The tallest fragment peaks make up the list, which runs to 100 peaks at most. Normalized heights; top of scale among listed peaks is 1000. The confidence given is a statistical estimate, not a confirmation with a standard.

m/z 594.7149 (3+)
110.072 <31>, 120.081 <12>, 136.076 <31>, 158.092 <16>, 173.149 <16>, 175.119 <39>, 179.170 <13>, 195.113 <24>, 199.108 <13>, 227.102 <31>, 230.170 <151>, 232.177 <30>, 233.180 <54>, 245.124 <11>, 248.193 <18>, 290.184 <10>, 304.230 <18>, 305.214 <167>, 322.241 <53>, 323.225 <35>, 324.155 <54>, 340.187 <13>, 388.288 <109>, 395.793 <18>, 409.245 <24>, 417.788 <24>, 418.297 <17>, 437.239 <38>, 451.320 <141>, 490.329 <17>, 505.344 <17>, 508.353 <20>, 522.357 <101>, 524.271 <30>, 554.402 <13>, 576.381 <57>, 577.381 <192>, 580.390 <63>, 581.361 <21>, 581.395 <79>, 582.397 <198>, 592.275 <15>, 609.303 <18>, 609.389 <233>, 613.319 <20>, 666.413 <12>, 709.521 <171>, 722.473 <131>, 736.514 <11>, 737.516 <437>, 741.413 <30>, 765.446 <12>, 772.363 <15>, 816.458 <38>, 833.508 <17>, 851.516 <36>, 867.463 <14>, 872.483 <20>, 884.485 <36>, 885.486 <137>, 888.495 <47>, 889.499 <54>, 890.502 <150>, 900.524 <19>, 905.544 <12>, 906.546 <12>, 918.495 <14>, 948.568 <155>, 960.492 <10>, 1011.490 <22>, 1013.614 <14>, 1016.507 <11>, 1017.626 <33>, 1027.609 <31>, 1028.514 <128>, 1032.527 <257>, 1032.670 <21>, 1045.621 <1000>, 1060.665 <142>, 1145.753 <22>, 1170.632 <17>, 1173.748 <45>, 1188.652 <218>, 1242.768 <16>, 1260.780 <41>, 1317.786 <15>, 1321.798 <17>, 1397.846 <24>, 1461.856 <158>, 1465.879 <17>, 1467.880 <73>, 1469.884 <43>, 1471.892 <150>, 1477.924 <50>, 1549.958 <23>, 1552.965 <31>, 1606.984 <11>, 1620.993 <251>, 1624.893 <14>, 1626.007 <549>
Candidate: (tmtpro)-K(tmtpro)PPEISAK(tmtpro), firm
Modified residues: a TMTpro tag on the N-terminus, a TMTpro tag on K1 and a TMTpro tag on K8
Elemental formula: C63[13C]21H143N13[15N]6O21
Calculated mass: 1781.1233 Da
Bonds covered: 7 of 7
Protein match: Titin (TTN, A0A9F5I8Y1)
Position in protein: 8761-8768
Precursor neutral mass: 1781.123 Da
Residues whose order the peaks leave open: none
Ion assignments: {"305.214": "intact tag", "324.155": "int. PPE", "340.187": "int. PEI", "417.788": "b2++", "437.239": "int. PPEI", "451.320": "y1", "522.357": "y2", "524.271": "int. PPEIS", "609.389": "y3", "666.413": "b7++", "709.521": "a1", "722.473": "y4", "737.516": "b1", "833.508": "y5-H2O", "851.516": "y5", "948.568": "y6", "1027.609": "y7-H2O", "1032.670": "a4", "1045.621": "y7", "1060.665": "b4", "1145.753": "a5", "1173.748": "b5", "1242.768": "b6-H2O", "1260.780": "b6"}

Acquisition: The sample comes from Python bivittatus. Sample conditions: material: heart ventricle tissue; mixed: pooled feeding timepoints (TMT multiplex). The digesting enzyme was trypsin. Which instrument? Q Exactive HF-X. Note that fragments of known charge are reported as if singly charged.